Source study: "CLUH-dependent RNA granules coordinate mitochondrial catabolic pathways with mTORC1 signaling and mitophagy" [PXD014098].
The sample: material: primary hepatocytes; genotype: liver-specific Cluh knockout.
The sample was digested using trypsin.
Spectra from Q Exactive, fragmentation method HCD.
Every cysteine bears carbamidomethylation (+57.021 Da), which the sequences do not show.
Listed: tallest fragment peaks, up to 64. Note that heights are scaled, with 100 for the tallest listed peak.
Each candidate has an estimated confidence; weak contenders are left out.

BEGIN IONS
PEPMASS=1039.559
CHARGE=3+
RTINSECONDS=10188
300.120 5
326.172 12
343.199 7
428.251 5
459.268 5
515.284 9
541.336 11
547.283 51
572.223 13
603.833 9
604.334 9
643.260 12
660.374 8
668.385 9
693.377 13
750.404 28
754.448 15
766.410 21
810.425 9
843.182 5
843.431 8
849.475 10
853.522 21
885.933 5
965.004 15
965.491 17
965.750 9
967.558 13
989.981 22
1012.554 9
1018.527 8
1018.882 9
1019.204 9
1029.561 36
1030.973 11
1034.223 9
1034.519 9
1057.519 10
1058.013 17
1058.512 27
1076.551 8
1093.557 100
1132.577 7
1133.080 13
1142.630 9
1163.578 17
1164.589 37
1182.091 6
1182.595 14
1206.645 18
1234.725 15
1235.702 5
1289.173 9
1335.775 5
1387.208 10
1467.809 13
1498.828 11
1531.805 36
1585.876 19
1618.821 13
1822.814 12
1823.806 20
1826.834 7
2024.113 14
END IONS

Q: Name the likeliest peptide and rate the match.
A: KADIINVVNGPITYSPDILPM(+15.99)VGPHQGVR (prob. 0.99)

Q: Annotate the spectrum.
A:
mz,ion
459.268,y4
693.377,y6
750.404,y7
849.475,y8
1093.557,y10
547.283,y10²⁺
1206.645,y11
603.833,y11²⁺
660.374,y12²⁺
1531.805,y14
766.410,y14²⁺
1618.821,y15
1132.577,y21²⁺
428.251,b4
541.336,b5
754.448,b7
853.522,b8
967.558,b9
1234.725,b12
1335.775,b13
668.385,b13²⁺
1498.828,b14
1585.876,b15
2024.113,b19
1012.554,b19²⁺
1029.561,y10-CH4SO
1076.551,y10-NH3
515.284,y10-CH4SO²⁺
1467.809,y14-CH4SO
300.120,internal SPD
326.172,internal PDI
604.334,y11²⁺+i
1133.080,y21²⁺+i

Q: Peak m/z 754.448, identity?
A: The ion at m/z 754.448 is b7, corresponding to the first 7 residues (KADIINV), charge 1+.

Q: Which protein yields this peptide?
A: Dimethylglycine dehydrogenase, mitochondrial (Dmgdh, Q9DBT9), residues 354 to 382.

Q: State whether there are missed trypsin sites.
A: The enzyme failed to cut after K1, giving a count of 1.